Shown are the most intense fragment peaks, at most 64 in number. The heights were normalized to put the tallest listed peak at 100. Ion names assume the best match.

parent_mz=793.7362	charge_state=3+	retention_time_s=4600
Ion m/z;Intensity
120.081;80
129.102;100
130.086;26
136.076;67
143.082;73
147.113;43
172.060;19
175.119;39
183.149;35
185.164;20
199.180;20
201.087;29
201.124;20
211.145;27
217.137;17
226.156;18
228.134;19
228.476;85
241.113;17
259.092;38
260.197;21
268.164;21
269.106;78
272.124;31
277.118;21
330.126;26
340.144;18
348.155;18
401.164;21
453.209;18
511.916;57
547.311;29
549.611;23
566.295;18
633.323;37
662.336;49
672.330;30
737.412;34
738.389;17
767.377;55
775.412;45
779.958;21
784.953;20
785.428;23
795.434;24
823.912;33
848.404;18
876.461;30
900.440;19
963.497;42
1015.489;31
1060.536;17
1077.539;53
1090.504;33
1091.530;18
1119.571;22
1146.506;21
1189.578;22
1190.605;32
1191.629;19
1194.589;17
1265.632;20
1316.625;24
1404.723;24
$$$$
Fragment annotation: [(147.113, "y1"), (260.197, "y2"), (547.311, "y5"), (662.336, "y6"), (775.412, "y7"), (876.461, "y8"), (963.497, "y9"), (1077.539, "y10"), (1404.723, "y13"), (143.082, "b2"), (272.124, "b3"), (401.164, "b4"), (1090.504, "b10"), (1189.578, "b11"), (129.102, "y1-H2O"), (130.086, "y1-NH3"), (348.155, "internal EAF"), (120.081, "immonium F")]
Peptide call: AAEEAFEVKDVLNSTLDSEALK (99%)
PTMs: none | Formula: C103H167N25O39 | Calculated monoisotopic mass: 2378.1853 Da | Precursor error: +0.6 ppm | Explained intensity: 36% | Cleavages seen: 14 of 21 | Protein match: Histone-lysine N-methyltransferase PRDM16 (PRDM16, Q9HAZ2) | Position in protein: 1201-1222 | Measured neutral mass: 2378.187 Da | Order taken from the database: A5-K9, S18-A20
Likely interfering peptide: MHAAYIRPGGVHQDLPLGLMDDIYQFSK [z=4] - b2 269.106, b3 340.144, y5 672.330, y7 900.440, y9 1146.506, y11 1316.625

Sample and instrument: Sample: Homo sapiens. The sample: strain: HEK-293T; material: nuclear extract; extract: mNeonGreen-Trap immunoprecipitation. Cleavage enzyme: trypsin. MS/MS on Orbitrap Exploris 480, fragmentation by HCD.